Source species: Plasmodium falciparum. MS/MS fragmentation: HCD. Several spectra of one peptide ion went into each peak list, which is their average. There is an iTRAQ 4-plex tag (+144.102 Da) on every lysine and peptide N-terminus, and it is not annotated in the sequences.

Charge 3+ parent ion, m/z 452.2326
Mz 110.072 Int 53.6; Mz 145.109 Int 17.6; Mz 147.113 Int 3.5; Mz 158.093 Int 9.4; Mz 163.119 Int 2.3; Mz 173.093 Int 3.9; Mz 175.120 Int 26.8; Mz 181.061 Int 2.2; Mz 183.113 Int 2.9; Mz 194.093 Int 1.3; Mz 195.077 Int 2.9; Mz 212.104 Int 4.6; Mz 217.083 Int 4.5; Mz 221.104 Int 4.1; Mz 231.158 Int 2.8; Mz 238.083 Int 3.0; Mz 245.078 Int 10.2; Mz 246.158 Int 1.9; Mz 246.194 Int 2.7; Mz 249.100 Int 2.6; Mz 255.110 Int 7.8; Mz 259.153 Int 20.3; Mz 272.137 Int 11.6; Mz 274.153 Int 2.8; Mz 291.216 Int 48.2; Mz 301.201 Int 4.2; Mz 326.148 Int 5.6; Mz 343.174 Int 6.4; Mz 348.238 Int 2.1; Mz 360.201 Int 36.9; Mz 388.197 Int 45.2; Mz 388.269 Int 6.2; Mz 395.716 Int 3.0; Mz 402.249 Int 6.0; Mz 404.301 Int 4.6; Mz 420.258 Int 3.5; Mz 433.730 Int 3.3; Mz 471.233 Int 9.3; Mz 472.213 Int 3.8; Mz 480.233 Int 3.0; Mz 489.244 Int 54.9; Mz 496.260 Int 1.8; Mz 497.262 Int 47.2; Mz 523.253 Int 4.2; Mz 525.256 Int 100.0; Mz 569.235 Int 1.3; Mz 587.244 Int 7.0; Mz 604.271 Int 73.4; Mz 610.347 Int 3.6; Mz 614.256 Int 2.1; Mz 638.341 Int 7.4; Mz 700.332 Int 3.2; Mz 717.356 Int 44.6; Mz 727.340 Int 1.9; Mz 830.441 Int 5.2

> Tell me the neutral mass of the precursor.
1353.676 Da. Working: subtract the proton mass 1.00728 from the m/z, then multiply by 3.

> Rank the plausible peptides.
NEHIIDEANR (almost certain)

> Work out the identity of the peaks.
b3 = 525.256, y5 = 604.271, y4 = 489.244, imm H = 110.072, a3 = 497.262, b2 = 388.197, y6 = 717.356, y3 = 360.201, y1 = 175.120, b1 = 259.153, cleaved tag = 145.109, y2-NH3 = 272.137, int DE = 245.078, y1-NH3 = 158.093, y4-H2O = 471.233, b4 = 638.341, y5-NH3 = 587.244, y3-NH3 = 343.174, y7 = 830.441, int DE-CO = 217.083, y4-NH3 = 472.213, a4 = 610.347, b6 2+ = 433.730, y6-NH3 = 700.332, a1 = 231.158

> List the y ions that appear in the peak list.
y1, y3, y4, y5, y6 and y7.